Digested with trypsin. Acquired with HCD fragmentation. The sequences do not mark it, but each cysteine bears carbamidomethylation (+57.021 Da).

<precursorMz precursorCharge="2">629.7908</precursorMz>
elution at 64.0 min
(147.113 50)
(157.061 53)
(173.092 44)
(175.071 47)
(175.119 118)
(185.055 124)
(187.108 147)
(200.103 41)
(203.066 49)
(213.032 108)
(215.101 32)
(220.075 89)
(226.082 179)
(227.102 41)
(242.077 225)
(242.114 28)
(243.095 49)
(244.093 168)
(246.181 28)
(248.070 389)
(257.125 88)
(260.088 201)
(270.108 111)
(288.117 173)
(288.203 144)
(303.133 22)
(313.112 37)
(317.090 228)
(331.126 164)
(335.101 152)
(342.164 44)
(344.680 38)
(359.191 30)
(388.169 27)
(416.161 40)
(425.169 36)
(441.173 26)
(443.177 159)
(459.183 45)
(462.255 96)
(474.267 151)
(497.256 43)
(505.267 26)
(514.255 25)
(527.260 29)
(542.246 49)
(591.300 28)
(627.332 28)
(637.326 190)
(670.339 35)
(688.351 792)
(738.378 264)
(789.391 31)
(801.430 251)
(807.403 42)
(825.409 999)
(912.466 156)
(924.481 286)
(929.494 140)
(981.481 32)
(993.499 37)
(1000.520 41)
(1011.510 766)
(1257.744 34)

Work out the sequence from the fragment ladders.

The neutral mass calculated from the precursor m/z 629.7908 and charge 2+ is 1257.567 Da.

y ladder from the C-terminus, baseline water + proton = 19.018:
y1 175.119: +156.101 = R
y2 288.203: +113.084 = L/I
y? 474.267: +186.064 = a gap, perhaps W, or A + D, or E + G
y? 637.326: +163.059 = Y
y? 738.378: +101.052 = T
y? 825.409: +87.031 = S
y? 924.481: +99.072 = V
y? 1011.510: +87.029 = S
From the final y ion to the whole peptide (MH+): 247.06 = a gap, perhaps C(+57.02) + S

Here is the b series, read from the N-terminus and starting from a proton (1.007):
b2 248.070: +247.063 = a gap, perhaps C(+57.02) + S
b3 335.101: +87.031 = S

That gives [247.063]SVSTY[186.064]LR; these steps do not settle the rest. Mass does not tell L from I, so L stands for either.

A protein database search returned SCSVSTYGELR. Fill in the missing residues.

The gap of 247.063 is SC(cam), calculated 247.063.
The gap of 186.064 is GE, calculated 186.064.
Whole peptide: calculated 1257.566 Da, measured 1257.567.

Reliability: 99%
Assignments:
- 175.119: y1
- 187.108: internal-SV
- 220.075: a2
- 248.070: b2
- 288.203: y2
- 317.090: b3-H2O
- 335.101: b3
- 416.161: b4-H2O
- 474.267: y4
- 497.256: y9-H2O^2+
- 637.326: y5
- 738.378: y6
- 807.403: y7-H2O
- 825.409: y7
- 924.481: y8
- 993.499: y9-H2O
- 1011.510: y9
Likely co-fragmented peptide: DSGAQLPESEVK (2+), giving y1 147.113, b2 203.066, y2 246.181, b3 260.088, b4 331.126, b5 459.183, y4 462.255, y5 591.300, y6 688.351, y7 801.430, y8 929.494